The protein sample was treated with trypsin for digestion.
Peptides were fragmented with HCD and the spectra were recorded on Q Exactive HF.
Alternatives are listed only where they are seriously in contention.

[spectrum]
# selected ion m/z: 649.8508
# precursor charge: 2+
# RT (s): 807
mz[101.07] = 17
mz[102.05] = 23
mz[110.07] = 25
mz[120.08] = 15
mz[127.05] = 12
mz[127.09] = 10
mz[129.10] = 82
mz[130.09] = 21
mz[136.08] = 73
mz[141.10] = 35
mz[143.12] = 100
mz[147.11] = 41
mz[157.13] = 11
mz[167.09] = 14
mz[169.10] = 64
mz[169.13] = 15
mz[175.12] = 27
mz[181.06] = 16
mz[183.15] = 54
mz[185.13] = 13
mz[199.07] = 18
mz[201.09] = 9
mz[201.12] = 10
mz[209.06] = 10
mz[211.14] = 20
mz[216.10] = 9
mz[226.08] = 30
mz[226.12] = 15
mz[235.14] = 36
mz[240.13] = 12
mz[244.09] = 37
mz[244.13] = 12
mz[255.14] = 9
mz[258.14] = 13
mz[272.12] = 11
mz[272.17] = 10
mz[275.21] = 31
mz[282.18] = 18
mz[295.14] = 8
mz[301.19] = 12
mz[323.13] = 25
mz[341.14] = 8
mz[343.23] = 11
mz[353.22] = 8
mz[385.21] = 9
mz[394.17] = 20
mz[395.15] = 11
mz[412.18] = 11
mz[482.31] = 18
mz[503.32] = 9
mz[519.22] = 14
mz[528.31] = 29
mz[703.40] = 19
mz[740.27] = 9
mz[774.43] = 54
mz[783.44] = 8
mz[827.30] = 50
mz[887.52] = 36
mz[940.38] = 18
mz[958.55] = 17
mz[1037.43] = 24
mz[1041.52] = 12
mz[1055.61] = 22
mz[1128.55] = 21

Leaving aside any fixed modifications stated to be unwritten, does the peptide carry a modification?
None.

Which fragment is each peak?
147.11 = y(1) | 275.21 = y(2) | 503.32 = y(4) | 703.40 = y(6) | 774.43 = y(7) | 887.52 = y(8) | 958.55 = y(9) | 1055.61 = y(10) | 528.31 = y(10)++ | 244.09 = b(2) | 341.14 = b(3) | 412.18 = b(4) | 129.10 = y(1)-H2O | 130.09 = y(1)-NH3 | 226.08 = b(2)-H2O | 323.13 = b(3)-H2O | 394.17 = b(4)-H2O | 395.15 = b(4)-NH3 | 102.05 = a(1) | 216.10 = a(2) | 272.12 = int(AAE) | 282.18 = int(PAI) | 353.22 = int(PAIA) | 385.21 = int(IAAE)

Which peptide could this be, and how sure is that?
ENPAIAAELDKK, 99%

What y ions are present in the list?
y1, y2, y4, y6, y7, y8, y9 and y10.

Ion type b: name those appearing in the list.
b2, b3 and b4.

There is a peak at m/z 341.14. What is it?
m/z 341.14 = b(3); the first 3 residues (ENP), charge 1+.